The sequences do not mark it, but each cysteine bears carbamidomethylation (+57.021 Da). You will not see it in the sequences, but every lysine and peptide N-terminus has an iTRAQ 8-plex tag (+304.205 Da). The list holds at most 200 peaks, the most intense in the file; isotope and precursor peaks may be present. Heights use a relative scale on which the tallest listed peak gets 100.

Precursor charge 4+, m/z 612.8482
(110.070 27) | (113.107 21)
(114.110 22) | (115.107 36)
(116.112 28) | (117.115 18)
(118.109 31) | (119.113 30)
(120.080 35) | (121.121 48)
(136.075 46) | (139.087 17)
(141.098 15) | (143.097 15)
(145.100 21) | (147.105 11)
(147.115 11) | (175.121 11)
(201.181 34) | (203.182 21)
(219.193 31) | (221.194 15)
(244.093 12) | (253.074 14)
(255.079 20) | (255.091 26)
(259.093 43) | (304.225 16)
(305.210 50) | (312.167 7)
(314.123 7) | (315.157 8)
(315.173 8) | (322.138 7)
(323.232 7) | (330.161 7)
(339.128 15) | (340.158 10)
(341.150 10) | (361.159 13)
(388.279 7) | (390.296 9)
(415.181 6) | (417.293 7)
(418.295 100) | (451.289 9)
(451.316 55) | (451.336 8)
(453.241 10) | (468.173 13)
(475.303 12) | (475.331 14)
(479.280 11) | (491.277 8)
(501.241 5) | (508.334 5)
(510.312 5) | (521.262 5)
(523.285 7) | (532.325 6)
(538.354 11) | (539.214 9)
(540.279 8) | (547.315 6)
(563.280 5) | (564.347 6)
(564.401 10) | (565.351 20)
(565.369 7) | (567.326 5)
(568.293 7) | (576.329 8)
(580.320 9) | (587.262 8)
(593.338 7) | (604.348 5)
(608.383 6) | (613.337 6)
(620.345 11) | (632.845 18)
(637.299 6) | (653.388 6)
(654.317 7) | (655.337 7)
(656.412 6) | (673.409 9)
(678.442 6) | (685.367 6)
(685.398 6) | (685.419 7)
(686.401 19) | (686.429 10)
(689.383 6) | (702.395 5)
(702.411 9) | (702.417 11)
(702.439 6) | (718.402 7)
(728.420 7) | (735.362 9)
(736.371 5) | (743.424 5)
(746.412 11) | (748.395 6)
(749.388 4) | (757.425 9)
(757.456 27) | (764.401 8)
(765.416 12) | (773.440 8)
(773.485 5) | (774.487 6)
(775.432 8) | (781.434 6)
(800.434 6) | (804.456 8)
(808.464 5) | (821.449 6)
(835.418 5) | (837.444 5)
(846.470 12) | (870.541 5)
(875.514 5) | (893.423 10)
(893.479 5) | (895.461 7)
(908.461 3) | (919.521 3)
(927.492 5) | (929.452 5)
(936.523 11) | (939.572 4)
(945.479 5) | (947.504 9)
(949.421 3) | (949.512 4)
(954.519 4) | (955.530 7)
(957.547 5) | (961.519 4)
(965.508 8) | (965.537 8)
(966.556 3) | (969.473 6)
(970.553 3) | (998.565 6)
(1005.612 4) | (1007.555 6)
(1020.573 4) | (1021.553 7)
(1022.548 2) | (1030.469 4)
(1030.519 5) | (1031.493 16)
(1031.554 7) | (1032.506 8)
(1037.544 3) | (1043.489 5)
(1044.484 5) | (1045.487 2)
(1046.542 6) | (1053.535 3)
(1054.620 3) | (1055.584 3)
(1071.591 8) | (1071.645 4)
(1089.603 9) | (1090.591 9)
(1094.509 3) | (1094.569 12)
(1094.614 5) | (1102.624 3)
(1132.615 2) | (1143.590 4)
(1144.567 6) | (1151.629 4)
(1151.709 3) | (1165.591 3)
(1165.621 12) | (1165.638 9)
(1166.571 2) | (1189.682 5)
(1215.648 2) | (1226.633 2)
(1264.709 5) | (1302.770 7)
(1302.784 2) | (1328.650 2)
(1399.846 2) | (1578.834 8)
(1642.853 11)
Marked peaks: 110.070: imm. H, 113.107: tag reporter, 114.110: tag reporter, 115.107: tag reporter, 116.112: tag reporter, 117.115: tag reporter, 118.109: tag reporter, 119.113: tag reporter, 121.121: tag reporter, 136.075: imm. Y, 305.210: tag ion, 322.138: SAY internal, 340.158: PGGGA internal, 390.296: a1, 418.295: b1, 451.316: y1, 453.241: PGGGAL internal, 565.369: y2, 632.845: y9^2, 685.398: y3-17, 686.401: b5, 689.383: y10^2, 702.417: y3, 746.412: y11^2, 757.456: b6, 773.440: y4, 846.470: y13^2, 870.541: b7, 936.523: y5, 957.547: b8, 1007.555: y6, 1071.591: b9, 1094.569: y7, 1165.621: y8, 1264.709: y9, 1578.834: y12
Top hit: IPGGGALSNIVASAYAHNK
Probability: 99%
Also possible: none
Modified residues: only the fixed ones; Monoisotopic mass: 2447.3746 Da; Mass error: -4.5 ppm; Share of listed intensity explained: 37%; Cleavages seen: 15 of 18; From protein: Leucine-rich repeat-containing N-terminal plant-type domain-containing protein (Ahy_A03g010481, A0A445DME8); Residues whose order the peaks leave open: P2-G5

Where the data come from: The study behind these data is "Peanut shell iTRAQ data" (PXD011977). The material is from Arachis hypogaea. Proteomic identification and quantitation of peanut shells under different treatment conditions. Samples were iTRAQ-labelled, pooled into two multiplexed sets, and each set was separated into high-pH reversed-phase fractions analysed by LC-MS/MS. Sample conditions: run type: fraction series; material: shell; extract: high-pH reversed-phase peptide fraction; itraq channels: mixed treatment conditions. The enzyme used for digestion was trypsin. The measurements were made on TripleTOF 5600.